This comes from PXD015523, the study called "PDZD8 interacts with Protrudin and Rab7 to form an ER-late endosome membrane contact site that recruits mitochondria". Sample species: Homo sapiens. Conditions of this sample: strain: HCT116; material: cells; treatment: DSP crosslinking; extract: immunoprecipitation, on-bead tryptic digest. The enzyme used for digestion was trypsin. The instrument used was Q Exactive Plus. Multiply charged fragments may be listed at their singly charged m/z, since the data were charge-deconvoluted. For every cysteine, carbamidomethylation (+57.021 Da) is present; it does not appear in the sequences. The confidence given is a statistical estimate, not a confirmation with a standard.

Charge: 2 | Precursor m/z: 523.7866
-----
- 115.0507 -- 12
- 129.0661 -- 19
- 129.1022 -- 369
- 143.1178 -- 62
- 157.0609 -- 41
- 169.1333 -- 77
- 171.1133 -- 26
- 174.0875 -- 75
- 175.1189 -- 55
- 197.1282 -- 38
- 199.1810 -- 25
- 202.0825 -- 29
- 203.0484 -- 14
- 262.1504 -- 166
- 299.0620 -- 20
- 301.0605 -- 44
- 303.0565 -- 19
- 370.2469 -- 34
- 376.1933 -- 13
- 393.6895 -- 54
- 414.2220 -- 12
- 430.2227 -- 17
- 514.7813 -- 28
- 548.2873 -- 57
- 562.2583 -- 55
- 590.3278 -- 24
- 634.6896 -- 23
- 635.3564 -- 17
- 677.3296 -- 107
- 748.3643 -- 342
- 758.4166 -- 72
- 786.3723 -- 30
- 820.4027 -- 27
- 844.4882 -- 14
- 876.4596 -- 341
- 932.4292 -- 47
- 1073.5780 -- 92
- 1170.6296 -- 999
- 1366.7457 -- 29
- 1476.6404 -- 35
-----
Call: GLKAELMER
Conf.: 0.99
Modifications: none
Calculated mass: 1045.5590 Da
Precursor error: -0.4 ppm
Share of listed intensity explained: 30%
Backbone bonds with an ion: 5 of 8
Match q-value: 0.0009
Protein: Heterogeneous nuclear ribonucleoprotein U (HNRNPU, Q00839)
Organism: Homo sapiens
Marked peaks:
143.1178: a_2
171.1133: b_2
175.1189: y_1
370.2469: b_4
430.2227: y_7-NH3++
514.7813: precursor-H2O++
548.2873: y_4
677.3296: y_5
748.3643: y_6
876.4596: y_7